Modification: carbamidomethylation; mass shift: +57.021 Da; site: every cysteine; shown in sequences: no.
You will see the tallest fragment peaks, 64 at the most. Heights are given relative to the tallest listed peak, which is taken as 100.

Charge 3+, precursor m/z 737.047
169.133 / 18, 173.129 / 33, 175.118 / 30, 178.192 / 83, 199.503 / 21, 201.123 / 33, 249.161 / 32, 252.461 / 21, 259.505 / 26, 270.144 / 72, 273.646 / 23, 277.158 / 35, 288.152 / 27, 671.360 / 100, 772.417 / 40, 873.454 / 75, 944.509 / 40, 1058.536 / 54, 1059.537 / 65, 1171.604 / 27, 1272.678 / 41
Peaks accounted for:
y_1+: 175.118
y_5+: 671.360
y_6+: 772.417
y_7+: 873.454
y_8+: 944.509
y_9+: 1058.536
y_10+: 1171.604
y_11+: 1272.678
b_3+: 288.152
b_3-H2O+: 270.144
int(SL-CO): 173.129
int(SL): 201.123
y_9+ M+1: 1059.537
Proposed sequence: SSLYLLMETLNATTPHYVR
Probability correct: 99%
Mods: none; Elemental formula: C99H157N25O30S; Theoretical neutral mass: 2208.1249 Da; Share of listed intensity explained: 71%; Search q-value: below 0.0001; Taxon: Homo sapiens

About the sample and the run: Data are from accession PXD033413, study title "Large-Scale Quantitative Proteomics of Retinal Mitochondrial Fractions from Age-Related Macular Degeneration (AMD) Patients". Organism: Homo sapiens. Experimental condition: material: retinal pigment epithelium, organelle-enriched fraction; clinical group: early AMD (Minnesota Grading System stage 2). The digest was prepared with trypsin. Recorded on Orbitrap Fusion Lumos.